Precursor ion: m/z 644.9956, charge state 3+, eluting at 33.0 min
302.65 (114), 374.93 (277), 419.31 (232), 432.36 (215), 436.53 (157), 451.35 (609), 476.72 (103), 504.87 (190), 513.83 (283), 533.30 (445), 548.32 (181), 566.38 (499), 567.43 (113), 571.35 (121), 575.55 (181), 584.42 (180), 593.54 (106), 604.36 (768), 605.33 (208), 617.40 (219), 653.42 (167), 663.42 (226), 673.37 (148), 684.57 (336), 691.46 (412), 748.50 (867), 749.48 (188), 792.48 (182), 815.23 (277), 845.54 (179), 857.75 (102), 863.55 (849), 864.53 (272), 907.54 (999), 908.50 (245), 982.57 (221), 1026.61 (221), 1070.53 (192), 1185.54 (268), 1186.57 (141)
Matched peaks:
* 374.93 = y4^2+
* 419.31 = b1
* 432.36 = y5^2+
* 451.35 = y1
* 504.87 = y6-H2O^2+
* 513.83 = y6^2+
* 533.30 = b2
* 548.32 = y2-H2O
* 566.38 = y2
* 567.43 = y2 M+1
* 571.35 = y7^2+
* 584.42 = b8-H2O^2+
* 593.54 = b8^2+
* 604.36 = b3
* 605.33 = b3 M+1
* 617.40 = y3-H2O
* 663.42 = a4
* 673.37 = b4-H2O
* 684.57 = b10^2+
* 691.46 = b4
* 748.50 = y4
* 749.48 = y4 M+1
* 792.48 = b5
* 845.54 = y5-H2O
* 863.55 = y5
* 864.53 = y5 M+1
* 907.54 = b6
* 908.50 = b6 M+1
* 1026.61 = y6
* 1070.53 = b7
* 1185.54 = b8
* 1186.57 = b8 M+1
Call: [+304.2054]-NNASTDYDLS[-18.0106]DK[+304.2054] - 70%; alternatively [+304.2054]-NNASTDYDLSD[-18.0106]K[+304.2054] - 10%; alternatively something unlisted - 20%

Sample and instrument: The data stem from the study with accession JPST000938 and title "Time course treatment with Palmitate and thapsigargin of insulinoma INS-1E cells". The sample originates from Rattus rattus. Recorded for this sample: material: INS-1E insulinoma cells; strain: INS-1E. The proteins underwent trypsin digestion. Mass spectrometer LTQ Orbitrap Velos, fragmentation CID. The fragment scans are low resolution (about ±0.5 m/z).